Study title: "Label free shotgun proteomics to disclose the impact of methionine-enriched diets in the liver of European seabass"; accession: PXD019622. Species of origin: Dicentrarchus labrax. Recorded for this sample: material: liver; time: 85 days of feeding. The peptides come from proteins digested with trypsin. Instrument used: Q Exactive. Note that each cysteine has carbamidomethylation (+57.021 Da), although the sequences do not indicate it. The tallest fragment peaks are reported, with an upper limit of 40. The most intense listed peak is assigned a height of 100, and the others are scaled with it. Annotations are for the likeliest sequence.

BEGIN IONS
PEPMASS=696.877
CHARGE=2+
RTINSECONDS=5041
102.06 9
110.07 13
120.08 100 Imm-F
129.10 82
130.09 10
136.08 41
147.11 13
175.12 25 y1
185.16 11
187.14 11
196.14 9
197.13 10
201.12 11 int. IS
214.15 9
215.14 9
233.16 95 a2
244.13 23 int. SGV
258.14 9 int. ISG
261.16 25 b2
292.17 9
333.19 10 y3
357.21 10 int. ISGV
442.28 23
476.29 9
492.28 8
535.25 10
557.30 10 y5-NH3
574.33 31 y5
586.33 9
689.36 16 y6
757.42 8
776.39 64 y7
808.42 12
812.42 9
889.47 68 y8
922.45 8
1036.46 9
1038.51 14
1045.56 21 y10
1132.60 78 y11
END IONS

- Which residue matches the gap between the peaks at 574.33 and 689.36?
  The gap amounts to 115.03; the matching residue is aspartate (D) at residue mass 115.03.

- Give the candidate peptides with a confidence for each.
  1. FISGVLSDQISAR (secure)

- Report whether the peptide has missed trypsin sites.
  Count: 0.

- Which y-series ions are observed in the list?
  y1, y3, y5, y6, y7, y8, y10 and y11.

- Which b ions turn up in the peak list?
  b2.